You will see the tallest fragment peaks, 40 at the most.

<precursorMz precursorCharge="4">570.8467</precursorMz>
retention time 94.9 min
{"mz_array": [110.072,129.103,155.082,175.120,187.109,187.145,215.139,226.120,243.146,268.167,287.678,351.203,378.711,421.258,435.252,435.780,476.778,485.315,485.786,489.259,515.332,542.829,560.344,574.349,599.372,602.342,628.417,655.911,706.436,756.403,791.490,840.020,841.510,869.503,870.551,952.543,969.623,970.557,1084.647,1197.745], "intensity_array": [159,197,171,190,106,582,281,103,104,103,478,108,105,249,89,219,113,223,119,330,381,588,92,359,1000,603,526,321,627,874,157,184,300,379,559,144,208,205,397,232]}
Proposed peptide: AFRNIPGITLLDVNKLNLLR (prob. 0.99)
Modifications: none
Chemical formula: C104H178N30O27
Calculated monoisotopic mass: 2279.3478 Da
Bonds covered: 13 of 19
Species: Pogona vitticeps
Neutral mass: 2279.358 Da
Order not shown by the fragments: A1-N4, N14-K15, N17-L19
Explained peaks: 155.08 (int. PG), 175.12 (y1), 187.15 (int. IT-CO), 215.14 (int. IT), 243.15 (int. NK), 268.17 (int. IPG), 378.71 (b7 2+), 435.25 (b8 2+), 435.78 (y7 2+), 476.78 (b9-H2O 2+), 485.32 (y8 2+), 485.79 (b9 2+), 489.26 (b4), 515.33 (y4), 542.83 (y9 2+), 560.34 (y15 3+), 574.35 (a5), 599.37 (y10 2+), 602.34 (b5), 628.42 (y5), 655.91 (y11 2+), 706.44 (y12 2+), 791.49 (y14 2+), 840.02 (y15 2+), 841.51 (a8), 869.50 (b8), 870.55 (y7), 952.54 (b9-H2O), 969.62 (y8), 970.56 (b9), 1084.65 (y9), 1197.75 (y10)

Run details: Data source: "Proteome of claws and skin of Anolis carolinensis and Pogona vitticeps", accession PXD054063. Organisms in this study: Anolis carolinensis and Pogona vitticeps. The sample: material: back skin. Cleaved with trypsin. Setup: Orbitrap Exploris 480, HCD.